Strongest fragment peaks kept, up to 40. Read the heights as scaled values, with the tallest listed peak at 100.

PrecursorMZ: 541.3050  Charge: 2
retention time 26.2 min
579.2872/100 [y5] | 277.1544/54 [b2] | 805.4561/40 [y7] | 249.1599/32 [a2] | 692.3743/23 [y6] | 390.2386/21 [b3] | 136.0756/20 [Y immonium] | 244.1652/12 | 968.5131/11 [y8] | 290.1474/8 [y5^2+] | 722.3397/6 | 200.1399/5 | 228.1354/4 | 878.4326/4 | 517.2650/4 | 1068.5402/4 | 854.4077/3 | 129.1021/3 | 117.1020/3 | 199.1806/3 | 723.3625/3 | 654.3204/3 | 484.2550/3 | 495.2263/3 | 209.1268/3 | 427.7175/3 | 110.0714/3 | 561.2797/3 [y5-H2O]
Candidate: IYLIPYGSR (0.99)
Modifications: none
Cleavages seen: 4 of 8
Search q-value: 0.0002
From protein: DNA-directed RNA polymerase subunit beta' (rpoC, A0A4P9C8M9)
Location: 977-985
Taxon: Eubacterium maltosivorans
Observed mass: 1080.595 Da
Residues the ladder does not order: P5-R9

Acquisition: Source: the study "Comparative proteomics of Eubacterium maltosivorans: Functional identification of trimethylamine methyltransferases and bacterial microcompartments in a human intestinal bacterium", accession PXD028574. The sample analysed here came from Eubacterium maltosivorans. enzyme=trypsin. Fragmentation by HCD; spectra measured on Orbitrap Exploris 480.